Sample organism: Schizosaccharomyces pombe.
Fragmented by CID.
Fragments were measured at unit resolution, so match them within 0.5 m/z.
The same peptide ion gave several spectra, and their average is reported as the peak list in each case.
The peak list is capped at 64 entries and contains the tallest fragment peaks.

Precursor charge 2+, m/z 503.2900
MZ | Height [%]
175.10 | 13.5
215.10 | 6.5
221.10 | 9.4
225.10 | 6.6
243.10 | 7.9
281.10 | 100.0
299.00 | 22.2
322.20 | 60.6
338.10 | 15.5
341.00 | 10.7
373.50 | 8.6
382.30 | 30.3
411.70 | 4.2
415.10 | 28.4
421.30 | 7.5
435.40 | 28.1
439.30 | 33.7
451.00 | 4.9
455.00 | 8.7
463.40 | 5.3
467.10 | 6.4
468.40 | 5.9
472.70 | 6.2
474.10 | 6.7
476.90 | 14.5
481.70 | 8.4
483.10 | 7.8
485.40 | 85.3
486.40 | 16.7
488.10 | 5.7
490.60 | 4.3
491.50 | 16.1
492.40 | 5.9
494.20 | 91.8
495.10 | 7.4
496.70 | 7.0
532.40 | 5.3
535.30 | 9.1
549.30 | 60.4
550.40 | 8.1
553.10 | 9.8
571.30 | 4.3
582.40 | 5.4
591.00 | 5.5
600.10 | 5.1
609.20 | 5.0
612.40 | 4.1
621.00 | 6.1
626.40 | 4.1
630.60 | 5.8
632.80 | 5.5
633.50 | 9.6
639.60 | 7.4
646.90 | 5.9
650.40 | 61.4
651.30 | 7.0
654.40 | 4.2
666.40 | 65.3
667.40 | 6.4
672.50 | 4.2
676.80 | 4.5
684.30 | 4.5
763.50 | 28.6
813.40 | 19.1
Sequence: EILTNLFR
Assignment confidence: secure
Modified residues: none; Chemical formula: C46H76N12O13; Explained intensity: 48%; Protein: ABC1 family protein C10F6.14c (SPAC10F6.14c, O42653); Residues the ladder does not order: E1-I2
Assigned peaks:
m/z 175.10: y1
m/z 215.10: a2
m/z 225.10: b2-H2O
m/z 243.10: b2
m/z 322.20: y2
m/z 338.10: b3-H2O
m/z 382.30: y6++
m/z 435.40: y3
m/z 494.20: precursor-H2O++
m/z 532.40: y4-NH3
m/z 549.30: y4
m/z 550.40: y4 13C
m/z 571.30: b5
m/z 650.40: y5
m/z 651.30: y5 13C
m/z 666.40: b6-H2O
m/z 763.50: y6
m/z 813.40: b7-H2O